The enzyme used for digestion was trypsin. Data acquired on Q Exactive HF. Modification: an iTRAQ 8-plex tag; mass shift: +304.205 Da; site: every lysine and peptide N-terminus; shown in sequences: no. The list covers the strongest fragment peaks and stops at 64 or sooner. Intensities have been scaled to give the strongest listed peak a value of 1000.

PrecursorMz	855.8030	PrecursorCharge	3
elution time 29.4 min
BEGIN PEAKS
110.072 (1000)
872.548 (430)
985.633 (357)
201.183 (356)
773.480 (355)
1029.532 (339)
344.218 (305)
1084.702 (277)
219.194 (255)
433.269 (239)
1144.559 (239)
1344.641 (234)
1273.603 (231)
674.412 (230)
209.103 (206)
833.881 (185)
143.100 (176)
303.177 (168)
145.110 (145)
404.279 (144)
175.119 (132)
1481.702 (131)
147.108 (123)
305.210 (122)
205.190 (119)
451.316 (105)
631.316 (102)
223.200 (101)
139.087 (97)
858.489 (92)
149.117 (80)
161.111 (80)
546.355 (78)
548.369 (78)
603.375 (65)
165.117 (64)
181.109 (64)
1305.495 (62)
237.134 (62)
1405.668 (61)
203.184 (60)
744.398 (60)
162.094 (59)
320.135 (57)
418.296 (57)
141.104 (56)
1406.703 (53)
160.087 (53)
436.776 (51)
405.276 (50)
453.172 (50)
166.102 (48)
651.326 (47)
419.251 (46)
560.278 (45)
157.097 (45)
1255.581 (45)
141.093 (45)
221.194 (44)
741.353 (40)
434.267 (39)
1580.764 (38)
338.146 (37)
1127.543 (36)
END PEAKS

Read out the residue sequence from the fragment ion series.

Converting the precursor at m/z 855.8030 (3+) to neutral mass gives 2564.387 Da.

For the y series, read from the C-terminus and start from water plus a proton (19.018):
y1 175.119: +156.101 = R
y2 303.177: +128.058 = Q
y4 560.278: +257.101 = a gap, perhaps A + W, or E + Q
y5 631.316: +71.038 = A
y6 744.398: +113.082 = L/I
y ion 1029.532: +285.134 = a gap, perhaps E + R, or V + W
y ion 1144.559: +115.027 = perhaps D
y ion 1273.603: +129.044 = E
y ion 1344.641: +71.038 = A
y ion 1481.702: +137.061 = H
y ion 1580.764: +99.062 = V
From the final y ion to the full peptide (MH+): 984.63 = residues left unassigned

b ladder (N-terminus first), start = proton (1.007):
b1 433.269: +432.262 = Q with the terminal +304.21
b2 546.355: +113.086 = L/I
b3 603.375: +57.020 = G
b4 674.412: +71.037 = A
b5 773.480: +99.068 = V
b6 872.548: +99.068 = V
b7 985.633: +113.085 = L/I
b8 1084.702: +99.069 = V

The steps fix QLGAVVLVHAE<115.027><285.134>LA<257.101>QR, where a mass stands for residues that they leave open. Leu and Ile weigh the same, so both are written L.

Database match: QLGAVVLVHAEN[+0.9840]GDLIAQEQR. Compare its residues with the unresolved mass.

115.027 = N[+0.9840] (calculated 115.027)
285.134 = GDL (calculated 285.132)
257.101 = QE (calculated 257.101)
Whole peptide: calculated 2564.387 Da, measured 2564.387.

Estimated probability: 0.99
Peaks accounted for: imm. H 110.072, y1 175.119, internal HA-CO 181.109, internal HA 209.103, internal VH 237.134, y2 303.177, tag ion 305.210, internal HAE-H2O 320.135, internal HAE 338.146, a1 405.276, b1 433.269, internal HAEN[+0.9840] 453.172, b2 546.355, y4 560.278, b3 603.375, y5 631.316, b4 674.412, y13++ 741.353, y6 744.398, b5 773.480, b6 872.548, b7 985.633, y9 1029.532, b8 1084.702, y10-NH3 1127.543, y10 1144.559, y11-H2O 1255.581, y11 1273.603, y12 1344.641, y13 1481.702, y14 1580.764